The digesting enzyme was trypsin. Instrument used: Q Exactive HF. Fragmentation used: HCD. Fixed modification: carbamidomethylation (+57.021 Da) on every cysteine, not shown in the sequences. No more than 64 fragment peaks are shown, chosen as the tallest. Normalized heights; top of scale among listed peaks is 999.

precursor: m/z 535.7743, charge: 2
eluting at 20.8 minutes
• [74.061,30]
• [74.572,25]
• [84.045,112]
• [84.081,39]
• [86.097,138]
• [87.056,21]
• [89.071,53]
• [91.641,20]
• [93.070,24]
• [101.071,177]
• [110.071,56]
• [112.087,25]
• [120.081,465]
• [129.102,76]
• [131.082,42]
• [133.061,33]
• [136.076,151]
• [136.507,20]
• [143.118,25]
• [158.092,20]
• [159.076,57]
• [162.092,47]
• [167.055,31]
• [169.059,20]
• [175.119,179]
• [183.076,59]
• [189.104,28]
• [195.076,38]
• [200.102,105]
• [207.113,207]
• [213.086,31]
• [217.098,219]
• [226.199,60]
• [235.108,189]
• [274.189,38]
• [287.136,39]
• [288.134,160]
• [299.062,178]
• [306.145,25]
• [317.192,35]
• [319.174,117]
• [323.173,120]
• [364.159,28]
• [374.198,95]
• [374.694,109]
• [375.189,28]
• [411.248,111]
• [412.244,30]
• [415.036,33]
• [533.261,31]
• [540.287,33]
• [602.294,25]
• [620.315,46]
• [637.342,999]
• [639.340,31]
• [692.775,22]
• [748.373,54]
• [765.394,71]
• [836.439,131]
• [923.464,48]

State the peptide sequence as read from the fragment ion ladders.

Neutral mass 1069.534 Da (precursor m/z 535.7743, 2+).

y series, C-terminal residue first, counted from water plus a proton (19.018):
y1 175.119: +156.101 = R
y2 274.189: +99.070 = V
y3 411.248: +137.059 = H
y4 540.287: +129.039 = E
y5 637.342: +97.055 = P
y6 765.394: +128.052 = Q
y7 836.439: +71.045 = A
y8 923.464: +87.025 = S
Last y ion to MH+: 147.08 = F

b fragments, read from the N-terminus, starting with one proton (1.007):
b2 235.108: +234.101 = perhaps A + Y, or F + S, or H + P (order unknown)
b3 306.145: +71.037 = A

It matches FSAQPEHVR, which is 1069.530 Da by calculation.

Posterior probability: 99%
Peak assignments:
84.045  immonium E-H2O
101.071  immonium Q
110.071  immonium H
112.087  immonium R-NH3
120.081  immonium F
131.082  internal SA-CO
158.092  y1-NH3+
159.076  internal SA
175.119  y1+
200.102  internal AQ
207.113  a2+
217.098  b2-H2O+
235.108  b2+
274.189  y2+
287.136  internal SAQ
288.134  b3-H2O+
306.145  b3+
319.174  y5++
374.198  y6-H2O++
374.694  y6-NH3++
411.248  y3+
540.287  y4+
620.315  y5-NH3+
637.342  y5+
748.373  y6-NH3+
765.394  y6+
836.439  y7+
923.464  y8+